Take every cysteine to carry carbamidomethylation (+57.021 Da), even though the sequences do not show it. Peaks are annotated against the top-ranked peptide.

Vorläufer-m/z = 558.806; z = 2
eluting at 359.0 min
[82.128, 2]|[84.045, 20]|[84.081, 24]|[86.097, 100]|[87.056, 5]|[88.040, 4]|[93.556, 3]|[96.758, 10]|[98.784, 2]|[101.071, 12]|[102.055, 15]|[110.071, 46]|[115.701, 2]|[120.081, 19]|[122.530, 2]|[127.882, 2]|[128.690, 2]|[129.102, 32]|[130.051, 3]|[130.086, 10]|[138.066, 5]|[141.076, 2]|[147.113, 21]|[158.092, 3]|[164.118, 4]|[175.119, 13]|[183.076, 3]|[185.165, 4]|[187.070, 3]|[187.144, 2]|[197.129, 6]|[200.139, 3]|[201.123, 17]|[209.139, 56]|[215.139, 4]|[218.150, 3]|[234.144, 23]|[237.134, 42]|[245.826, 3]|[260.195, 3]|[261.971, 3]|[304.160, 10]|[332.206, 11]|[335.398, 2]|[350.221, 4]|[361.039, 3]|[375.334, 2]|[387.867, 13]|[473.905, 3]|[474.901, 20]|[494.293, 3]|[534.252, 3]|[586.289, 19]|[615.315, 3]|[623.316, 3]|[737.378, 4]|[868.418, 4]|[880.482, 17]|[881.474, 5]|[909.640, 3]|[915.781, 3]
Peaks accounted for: imm L/I 86.097, a2 209.139, imm H 110.071, b2 237.134, y1-H2O 129.102, imm K-NH3 84.081, y2 234.144, y1 147.113, imm F 120.081, y8 880.482, IS internal 201.123, b3-H2O 332.206, y1-NH3 130.086, LT-H2O internal 197.129, LT internal 215.139, b3 350.221, imm D 88.040, y4 494.293, b6 623.316, LT-CO internal 187.144
Peptide: HVLTGDFISK - 0.99
Calculated mass: 1115.5975 Da | Intensity explained: 66% | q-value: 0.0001 | Neutral mass: 1115.597 Da | Order taken from the database: H1-V2, T4-D6, F7-I8

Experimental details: Biological source: Trichoplax sp. H2. Sample details: material: whole animals. Proteins were digested with trypsin. Fragmentation: HCD; instrument: Q Exactive.